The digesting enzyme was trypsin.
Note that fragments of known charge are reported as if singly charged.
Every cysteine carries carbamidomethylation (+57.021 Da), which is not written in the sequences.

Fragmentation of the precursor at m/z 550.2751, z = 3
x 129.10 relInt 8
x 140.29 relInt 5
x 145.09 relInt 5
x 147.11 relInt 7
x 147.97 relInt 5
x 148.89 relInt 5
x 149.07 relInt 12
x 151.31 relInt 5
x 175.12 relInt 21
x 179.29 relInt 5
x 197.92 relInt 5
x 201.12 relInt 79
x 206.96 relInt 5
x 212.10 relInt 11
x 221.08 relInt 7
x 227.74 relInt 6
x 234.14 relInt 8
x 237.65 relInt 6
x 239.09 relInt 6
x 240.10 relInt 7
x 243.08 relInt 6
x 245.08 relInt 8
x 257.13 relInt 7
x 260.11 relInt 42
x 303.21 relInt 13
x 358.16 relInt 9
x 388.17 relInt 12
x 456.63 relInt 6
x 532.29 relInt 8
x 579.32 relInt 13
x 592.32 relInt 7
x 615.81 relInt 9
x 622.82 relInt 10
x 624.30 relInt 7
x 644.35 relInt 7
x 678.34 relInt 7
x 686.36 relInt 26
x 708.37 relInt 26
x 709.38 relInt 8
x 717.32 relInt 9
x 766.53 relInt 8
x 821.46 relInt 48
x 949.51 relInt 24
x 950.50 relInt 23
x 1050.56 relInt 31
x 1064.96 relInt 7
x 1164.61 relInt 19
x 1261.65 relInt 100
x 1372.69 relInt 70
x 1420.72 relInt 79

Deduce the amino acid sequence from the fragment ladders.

Precursor at m/z 550.2751 and 3+, hence neutral mass 1647.803 Da.

The y-ion series, read from the C-terminus, with a start of 19.018 (water plus a proton):
y1 175.12: +156.10 = R
y2 303.21: +128.09 = K
y4 579.32: +276.11 = possibly E + F (order not shown)
y5 708.37: +129.05 = E
y6 821.46: +113.09 = L/I
y7 949.51: +128.05 = Q
y8 1050.56: +101.05 = T
y9 1164.61: +114.05 = N
y10 1261.65: +97.04 = P
Final y -> MH+: 387.16 = a gap, left open

Beginning at a proton (1.007), read the b ions from the N-terminus:
b2 260.11: +259.10 = possibly C(+57.02) + V, or M + Q (order not shown)
b3 388.17: +128.06 = Q

From these steps alone: <259.10>QPNTQLE<276.11>KR. L = Leu or Ile.

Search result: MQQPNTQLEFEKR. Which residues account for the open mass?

MQ accounts for the 259.10 gap (calc. 259.099).
FE accounts for the 276.11 gap (calc. 276.111).
Total: 1647.804 Da calculated, 1647.803 Da from the precursor.

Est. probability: 0.99
Fragment assignments:
175.12  y1
303.21  y2
579.32  y4
708.37  y5
821.46  y6
949.51  y7
1050.56  y8
1164.61  y9
1261.65  y10
260.11  b2
388.17  b3
622.82  y10-NH3++
1372.69  y11-NH3
686.36  y11-H2O++
243.08  b2-NH3
212.10  int(PN)
257.13  int(QQ)